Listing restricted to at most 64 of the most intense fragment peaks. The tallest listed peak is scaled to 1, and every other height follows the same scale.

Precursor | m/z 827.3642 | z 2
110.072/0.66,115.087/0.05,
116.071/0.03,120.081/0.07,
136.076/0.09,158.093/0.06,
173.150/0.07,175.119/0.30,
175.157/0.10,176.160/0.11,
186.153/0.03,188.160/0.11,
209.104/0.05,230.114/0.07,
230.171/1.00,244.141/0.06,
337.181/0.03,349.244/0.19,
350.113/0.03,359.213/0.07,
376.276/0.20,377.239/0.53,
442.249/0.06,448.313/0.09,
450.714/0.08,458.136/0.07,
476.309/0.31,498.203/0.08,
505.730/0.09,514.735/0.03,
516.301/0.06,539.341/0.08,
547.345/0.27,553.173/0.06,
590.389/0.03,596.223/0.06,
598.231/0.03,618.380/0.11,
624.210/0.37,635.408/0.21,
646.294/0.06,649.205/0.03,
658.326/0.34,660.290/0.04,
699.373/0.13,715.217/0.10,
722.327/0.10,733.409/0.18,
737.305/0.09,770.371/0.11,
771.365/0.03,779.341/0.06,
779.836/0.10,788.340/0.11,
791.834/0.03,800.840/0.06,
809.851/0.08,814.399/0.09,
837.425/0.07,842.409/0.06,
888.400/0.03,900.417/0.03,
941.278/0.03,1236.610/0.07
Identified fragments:
imm(F) 120.081
imm(Y) 136.076
y1-NH3 158.093
y1 175.119
whole tag 230.171
a1 349.244
b1 377.239
a2 448.313
b2 476.309
b3 547.345
a4 590.389
b4 618.380
y5-H2O 737.305
First choice: [+229.1629]-FVAADAGEYQC[+57.0215]R, carrying a calcium ion in place of two protons (+37.947 Da) at an undetermined site
Match probability: 0.90
Observed mass: 1652.714 Da

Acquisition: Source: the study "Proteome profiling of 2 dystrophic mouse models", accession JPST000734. The sample analysed here came from Mus musculus. Experimental condition: strain: C57BL/6 background; material: tibialis anterior muscle; health: mixed: healthy and Duchenne muscular dystrophy models; multiplexed genotypes: wild type, mdx, mdx52 (3 mice each); fraction: IEF fraction 37. Protease for the digest: trypsin. The spectra come from Q Exactive, and fragmentation was by HCD.